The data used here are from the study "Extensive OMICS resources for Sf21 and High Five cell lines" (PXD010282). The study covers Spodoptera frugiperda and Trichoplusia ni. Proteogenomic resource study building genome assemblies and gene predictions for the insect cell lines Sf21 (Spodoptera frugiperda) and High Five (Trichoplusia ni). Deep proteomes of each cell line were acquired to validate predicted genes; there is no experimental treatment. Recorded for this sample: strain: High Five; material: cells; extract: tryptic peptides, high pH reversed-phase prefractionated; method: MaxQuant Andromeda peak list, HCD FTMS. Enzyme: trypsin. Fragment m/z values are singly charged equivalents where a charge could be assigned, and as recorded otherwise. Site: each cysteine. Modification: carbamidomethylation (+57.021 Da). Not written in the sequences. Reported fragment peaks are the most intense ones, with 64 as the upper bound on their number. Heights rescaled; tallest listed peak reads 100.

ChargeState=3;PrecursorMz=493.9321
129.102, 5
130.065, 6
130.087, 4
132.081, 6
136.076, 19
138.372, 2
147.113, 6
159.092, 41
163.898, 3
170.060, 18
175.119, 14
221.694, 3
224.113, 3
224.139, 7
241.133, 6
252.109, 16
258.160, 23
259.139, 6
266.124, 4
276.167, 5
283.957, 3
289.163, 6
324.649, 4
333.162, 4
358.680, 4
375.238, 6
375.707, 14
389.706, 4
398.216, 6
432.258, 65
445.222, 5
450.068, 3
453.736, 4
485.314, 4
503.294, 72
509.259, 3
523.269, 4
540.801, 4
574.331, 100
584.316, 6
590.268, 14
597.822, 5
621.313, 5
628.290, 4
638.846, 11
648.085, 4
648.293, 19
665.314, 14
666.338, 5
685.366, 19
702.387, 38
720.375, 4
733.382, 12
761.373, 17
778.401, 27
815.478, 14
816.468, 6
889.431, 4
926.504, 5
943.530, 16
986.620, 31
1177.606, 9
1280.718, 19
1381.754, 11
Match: WVNHQLQAAGVTR (0.99)
Elemental formula: C65H102N22O18 | Monoisotopic mass: 1478.7742 Da | Precursor mass error: +0.2 ppm | Share of listed intensity explained: 70% | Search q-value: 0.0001 | Order not fixed by the main ion series: W1-V2
Ion assignments:
129.102, 5 (unknown)
130.065, 6 (unknown)
130.087, 4 (unknown)
132.081, 6 (unknown)
136.076, 19 (unknown)
138.372, 2 (unknown)
147.113, 6 (unknown)
159.092, 41 (imm(W))
163.898, 3 (unknown)
170.060, 18 (unknown)
175.119, 14 (y1)
221.694, 3 (unknown)
224.113, 3 (NH-CO internal)
224.139, 7 (unknown)
241.133, 6 (unknown)
252.109, 16 (NH internal)
258.160, 23 (a2)
259.139, 6 (y2-NH3)
266.124, 4 (HQ internal)
276.167, 5 (y2)
283.957, 3 (unknown)
289.163, 6 (unknown)
324.649, 4 (b5-NH3^2)
333.162, 4 (b5^2)
358.680, 4 (unknown)
375.238, 6 (y3)
375.707, 14 (unknown)
389.706, 4 (b6^2)
398.216, 6 (unknown)
432.258, 65 (y4)
445.222, 5 (b7-NH3^2)
450.068, 3 (unknown)
453.736, 4 (b7^2)
485.314, 4 (unknown)
503.294, 72 (y5)
509.259, 3 (unknown)
523.269, 4 (unknown)
540.801, 4 (y10^2)
574.331, 100 (y6)
584.316, 6 (unknown)
590.268, 14 (unknown)
597.822, 5 (y11^2)
621.313, 5 (unknown)
628.290, 4 (unknown)
638.846, 11 (y12-NH3^2)
648.085, 4 (unknown)
648.293, 19 (b5-NH3)
665.314, 14 (b5)
666.338, 5 (unknown)
685.366, 19 (y7-NH3)
702.387, 38 (y7)
720.375, 4 (unknown)
733.382, 12 (unknown)
761.373, 17 (b6-NH3)
778.401, 27 (b6)
815.478, 14 (y8)
816.468, 6 (unknown)
889.431, 4 (b7-NH3)
926.504, 5 (y9-NH3)
943.530, 16 (y9)
986.620, 31 (unknown)
1177.606, 9 (y11-NH3)
1280.718, 19 (unknown)
1381.754, 11 (unknown)